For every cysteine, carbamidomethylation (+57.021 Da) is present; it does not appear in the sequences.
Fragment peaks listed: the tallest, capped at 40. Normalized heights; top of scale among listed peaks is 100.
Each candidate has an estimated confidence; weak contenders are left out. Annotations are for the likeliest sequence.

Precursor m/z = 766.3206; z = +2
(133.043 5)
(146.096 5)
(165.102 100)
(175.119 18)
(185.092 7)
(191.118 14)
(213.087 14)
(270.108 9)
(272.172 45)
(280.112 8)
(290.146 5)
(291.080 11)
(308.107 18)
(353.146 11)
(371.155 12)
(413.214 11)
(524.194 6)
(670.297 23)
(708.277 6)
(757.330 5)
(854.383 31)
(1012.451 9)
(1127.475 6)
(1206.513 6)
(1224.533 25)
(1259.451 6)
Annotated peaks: 133.043 imm. C(cam), 270.108 int PDG, 280.112 a2, 308.107 b2, 371.155 int PDGT, 413.214 y3, 524.194 int PCHE, 670.297 y5, 708.277 int PSPCHE, 757.330 y6, 854.383 y7, 1012.451 y9, 1127.475 y10, 1206.513 y11-H2O, 1224.533 y11
Match: FCPDGTPSPCHEK (confident, 99%)
Formula: C64H94N18O22S2 | Monoisotopic mass: 1530.6231 Da | Bonds covered: 7 of 12 | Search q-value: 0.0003 | Protein's organism: Equus caballus | Observed mass: 1530.627 Da | Order not fixed by the main ion series: F1-C2, G5-T6, P9-C10, H11-K13

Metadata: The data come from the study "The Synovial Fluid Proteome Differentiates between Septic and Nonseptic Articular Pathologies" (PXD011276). Biological source: Equus caballus. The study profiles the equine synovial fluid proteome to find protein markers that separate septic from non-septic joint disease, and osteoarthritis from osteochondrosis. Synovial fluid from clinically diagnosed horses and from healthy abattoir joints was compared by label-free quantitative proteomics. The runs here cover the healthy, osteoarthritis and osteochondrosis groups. The digestion used trypsin. Instrument for these spectra: Q Exactive.